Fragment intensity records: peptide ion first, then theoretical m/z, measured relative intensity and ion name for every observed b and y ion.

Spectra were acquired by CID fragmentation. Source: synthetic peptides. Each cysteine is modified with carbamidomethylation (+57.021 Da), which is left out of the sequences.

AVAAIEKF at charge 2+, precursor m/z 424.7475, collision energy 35
166.0863	32	y1
171.1128	31	b2
242.1499	15	b3
268.6576	1	y4^2
294.1812	6	y2
313.1870	22	b4
339.6947	9	y6^2
342.2080	16	b7^2
389.2289	1	y7^2
536.3079	29	y4
555.3137	12	b6
607.3450	23	y5
678.3821	100	y6
683.4086	49	b7

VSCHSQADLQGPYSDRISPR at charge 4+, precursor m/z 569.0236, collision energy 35
242.6023	3	b4^2
272.1717	1	y2
314.6981	7	y5^2
350.1476	1	b6^2
359.2037	2	y3
364.1928	6	y9^3
372.2116	1	y6^2
383.2000	6	y10^3
385.6661	4	b7^2
415.7276	3	y7^2
425.8862	9	y11^3
443.1796	19	b8^2
463.5809	13	y12^3
472.2878	3	y4
484.1973	3	b4
497.2592	5	y8^2
499.7216	27	b9^2
501.9232	2	y13^3
525.6022	3	y14^3
545.7856	26	y9^2
563.7509	1	b10^2
574.2964	21	y10^2
592.2617	11	b11^2
597.2991	2	y16^3
628.3889	2	y5
638.3256	100	y11^2
640.7880	2	b12^2
642.9854	4	y17^3
667.9743	1	b18^3
694.8677	20	y12^2
696.3290	34	y18^3
699.2879	5	b6
700.3252	3	b19^3
725.3397	31	y19^3
752.3812	15	y13^2
770.3250	6	b7
787.8997	10	y14^2
885.3519	13	b8
998.4360	5	b9

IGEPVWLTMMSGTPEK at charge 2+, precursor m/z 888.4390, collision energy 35
300.1554	5	b3
373.2082	35	y3
397.2082	2	b4
474.2558	13	y4
496.2766	23	b5
531.2773	14	y5
618.3093	26	y6
640.8043	2	y11^2
682.3559	32	b6
690.3385	3	y12^2
738.8649	83	y13^2
749.3498	25	y7
795.4399	37	b7
803.3862	100	y14^2
831.8969	7	y15^2
880.3903	54	y8
896.4876	2	b8
981.4380	77	y9
1027.5281	11	b9
1094.5221	58	y10
1158.5686	11	b10
1245.6006	5	b11
1280.6013	48	y11
1302.6221	8	b12
1379.6698	5	y12
1403.6698	17	b13
1476.7225	34	y13
1605.7651	1	y14
1629.7651	4	b15
1662.7866	1	y15

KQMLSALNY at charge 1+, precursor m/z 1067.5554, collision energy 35
388.2013	2	b3
480.2453	1	y4
501.2854	15	b4
567.2773	3	y5
588.3174	11	b5
659.3545	30	b6
680.3614	5	y6
772.4386	100	b7
811.4019	7	y7
886.4815	67	b8
939.4604	11	y8

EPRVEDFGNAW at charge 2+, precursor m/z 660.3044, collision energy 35
205.0972	40	y1
276.1343	34	y2
390.1772	9	y3
447.1987	23	y4
482.2722	6	b4
522.7409	6	b9^2
558.2595	100	b10^2
594.2671	28	y5
595.7831	4	y10^2
611.3148	13	b5
709.2940	21	y6
726.3417	13	b6
838.3366	6	y7
873.4101	17	b7
930.4316	4	b8
937.4050	4	y8
1044.4745	19	b9
1115.5116	68	b10

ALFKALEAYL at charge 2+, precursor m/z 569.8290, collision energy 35
185.1284	4	b2
295.1652	34	y2
332.1969	3	b3
366.2024	12	y3
422.7500	10	b8^2
460.2918	8	b4
477.7684	10	y8^2
495.2449	45	y4
504.2816	100	b9^2
531.3289	4	b5
534.3104	2	y9^2
608.3290	4	y5
644.4130	46	b6
679.3661	4	y6
773.4556	33	b7
807.4611	6	y7
844.4927	95	b8
954.5295	18	y8
1007.5560	48	b9

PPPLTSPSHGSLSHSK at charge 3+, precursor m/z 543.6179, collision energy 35
195.1128	4	b2
234.1448	3	y2
405.2496	4	b4
426.7198	9	y8^2
458.2358	14	y4
486.2509	11	b10^2
518.7621	5	y10^2
529.7669	4	b11^2
562.2782	4	y11^2
571.3198	3	y5
593.3293	1	b6
612.8020	14	y12^2
658.3519	5	y6
669.3441	7	y13^2
698.3544	7	b14^2
715.3734	19	y7
717.8704	100	y14^2
741.8704	11	b15^2
766.3968	30	y15^2
777.4141	5	b8
852.4323	1	y8
939.4643	3	y9
1036.5171	3	y10

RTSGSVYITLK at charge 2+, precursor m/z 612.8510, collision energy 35
258.1561	1	b2
260.1969	27	y2
294.6586	1	b6^2
345.1881	2	b3
361.2445	54	y3
376.1903	14	b7^2
402.2096	2	b4
432.7323	8	b8^2
474.3286	78	y4
483.2562	49	b9^2
484.2766	2	y9^2
489.2416	5	b5
534.8004	1	y10^2
539.7982	1	b10^2
588.3100	65	b6
637.3920	11	y5
736.4603	2	y6
751.3734	91	b7
823.4924	2	y7
864.4574	100	b8
880.5139	1	y8
965.5051	89	b9
967.5459	5	y9
1068.5935	12	y10
1078.5891	72	b10

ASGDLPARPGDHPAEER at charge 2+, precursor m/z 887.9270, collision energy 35
304.1616	5	y2
504.2412	3	y4
582.2812	2	y10^2
601.2940	4	y5
666.3262	7	y12^2
671.8286	1	b14^2
722.8682	68	y13^2
738.3529	100	y6
768.3999	3	b8
780.3817	1	y14^2
808.8924	2	y15^2
852.4084	3	y16^2
853.3799	2	y7
1007.4541	6	y9
1037.5011	97	b11
1174.5599	4	b12
1271.6127	2	b13
1471.6924	6	b15
1600.7350	3	b16

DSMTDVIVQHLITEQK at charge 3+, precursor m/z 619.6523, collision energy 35
203.0663	3	b2
275.1714	2	y2
334.1067	2	b3
435.1544	7	b4
498.7773	2	y8^2
505.2617	6	y4
548.3115	15	y9^2
550.1813	4	b5
563.7635	7	b10^2
604.8535	13	y10^2
649.2498	3	b6
654.3877	20	y11^2
676.8476	3	b12^2
711.9012	39	y12^2
727.3714	1	b13^2
731.4298	2	y6
762.3339	100	b7
791.8927	2	b14^2
827.9453	61	y14^2

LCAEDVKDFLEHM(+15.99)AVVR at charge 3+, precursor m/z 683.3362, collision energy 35
274.1220	9	b2
345.1591	2	b3
364.6972	5	y6^2
373.2558	2	y3
444.2929	6	y4
474.2017	2	b4
485.7606	2	y8^2
559.2948	15	y9^2
589.2286	3	b5
591.3283	7	y5
616.8082	4	y10^2
728.3872	7	y6
729.3401	7	b12^2
730.3900	16	y12^2
787.9034	14	y13^2
802.8578	2	b13^2
838.3763	2	b14^2
852.4247	21	y14^2
857.4298	13	y7
887.9106	100	b15^2
931.4189	8	b8
937.4448	3	b16^2
967.9586	11	y16^2
970.5139	2	y8
1078.4874	1	b9
1117.5823	2	y9
1191.5714	1	b10
1232.6093	2	y10
1320.6140	2	b11